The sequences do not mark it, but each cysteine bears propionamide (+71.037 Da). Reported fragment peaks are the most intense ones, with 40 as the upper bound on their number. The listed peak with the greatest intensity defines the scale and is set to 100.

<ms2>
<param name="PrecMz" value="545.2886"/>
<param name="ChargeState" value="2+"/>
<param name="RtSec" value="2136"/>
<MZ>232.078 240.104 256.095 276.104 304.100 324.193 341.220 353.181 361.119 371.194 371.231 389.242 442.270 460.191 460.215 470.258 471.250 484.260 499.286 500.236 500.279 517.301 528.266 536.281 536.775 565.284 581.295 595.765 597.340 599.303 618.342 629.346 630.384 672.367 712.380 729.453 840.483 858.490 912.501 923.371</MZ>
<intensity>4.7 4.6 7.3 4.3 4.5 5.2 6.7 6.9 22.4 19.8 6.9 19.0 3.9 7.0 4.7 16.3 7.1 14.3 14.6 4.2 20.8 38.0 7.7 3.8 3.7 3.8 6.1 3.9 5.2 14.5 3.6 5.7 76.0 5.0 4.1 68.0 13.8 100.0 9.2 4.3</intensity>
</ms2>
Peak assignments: 389.24: y3, 517.30: y4, 630.38: y5, 729.45: y6, 858.49: y7, 232.08: b2, 361.12: b3, 460.19: b4, 371.23: y3-H2O, 499.29: y4-H2O, 500.28: y4-NH3, 840.48: y7-H2O, 536.28: prec-H2O++, 536.78: prec-NH3++, 276.10: int. CE-CO, 304.10: int. CE, 341.22: int. VIQ, 353.18: int. IQE-H2O, 371.19: int. IQE
First choice: GCEVIQEIK [very high, 99%]
Elemental formula: C46H80N12O16S
Precursor error: +8.3 ppm
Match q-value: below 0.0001
Taxon: Homo sapiens

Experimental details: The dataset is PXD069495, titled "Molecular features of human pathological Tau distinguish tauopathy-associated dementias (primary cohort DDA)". Sample origin: Homo sapiens. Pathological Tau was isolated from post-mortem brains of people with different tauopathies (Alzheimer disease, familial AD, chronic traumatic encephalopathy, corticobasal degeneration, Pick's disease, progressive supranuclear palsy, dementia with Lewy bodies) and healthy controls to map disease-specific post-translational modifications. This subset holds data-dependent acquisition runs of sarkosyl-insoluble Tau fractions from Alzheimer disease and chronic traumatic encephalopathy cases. Sample details: material: cerebral cortex; clinical group: chronic traumatic encephalopathy; extract: sarkosyl-insoluble fraction. Proteins were cut into peptides with trypsin. Acquired on timsTOF Pro.